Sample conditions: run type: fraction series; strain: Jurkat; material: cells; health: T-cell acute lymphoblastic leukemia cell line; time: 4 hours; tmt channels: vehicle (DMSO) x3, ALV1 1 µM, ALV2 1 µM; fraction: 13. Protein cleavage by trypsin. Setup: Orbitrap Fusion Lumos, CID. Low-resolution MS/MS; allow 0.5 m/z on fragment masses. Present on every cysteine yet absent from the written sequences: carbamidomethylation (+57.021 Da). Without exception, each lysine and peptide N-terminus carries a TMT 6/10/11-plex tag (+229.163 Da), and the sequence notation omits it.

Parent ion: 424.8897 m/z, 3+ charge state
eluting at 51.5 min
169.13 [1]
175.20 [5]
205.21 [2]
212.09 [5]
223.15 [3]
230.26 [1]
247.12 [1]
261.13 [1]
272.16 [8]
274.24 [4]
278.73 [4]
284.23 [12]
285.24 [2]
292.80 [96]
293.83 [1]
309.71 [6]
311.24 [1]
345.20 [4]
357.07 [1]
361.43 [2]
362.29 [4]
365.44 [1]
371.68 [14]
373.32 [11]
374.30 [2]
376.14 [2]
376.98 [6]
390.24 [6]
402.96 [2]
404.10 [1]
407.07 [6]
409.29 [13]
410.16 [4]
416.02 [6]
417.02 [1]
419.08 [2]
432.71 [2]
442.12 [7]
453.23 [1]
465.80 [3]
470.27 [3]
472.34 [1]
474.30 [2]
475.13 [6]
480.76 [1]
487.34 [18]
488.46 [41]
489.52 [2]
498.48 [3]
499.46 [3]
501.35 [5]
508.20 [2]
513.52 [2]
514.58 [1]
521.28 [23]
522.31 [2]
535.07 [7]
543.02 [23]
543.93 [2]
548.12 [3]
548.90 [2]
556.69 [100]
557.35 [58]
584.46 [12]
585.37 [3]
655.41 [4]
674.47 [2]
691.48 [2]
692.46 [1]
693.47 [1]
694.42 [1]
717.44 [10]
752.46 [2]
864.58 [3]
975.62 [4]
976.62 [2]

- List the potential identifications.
  CMPVFHPR (near certain)

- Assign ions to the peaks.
  175.20 y1 | 272.16 y2 | 409.29 y3 | 205.21 y3^2 | 278.73 y4^2 | 655.41 y5 | 752.46 y6 | 376.98 y6^2 | 390.24 b1 | 521.28 b2 | 717.44 b4 | 864.58 b5 | 501.35 b6^2 | 362.29 a1 | 410.16 y3 isotope | 522.31 b2 isotope

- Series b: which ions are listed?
  b1, b2, b4, b5 and b6.

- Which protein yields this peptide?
  Protein arginine N-methyltransferase 5 (PRMT5, O14744), residues 42 to 49.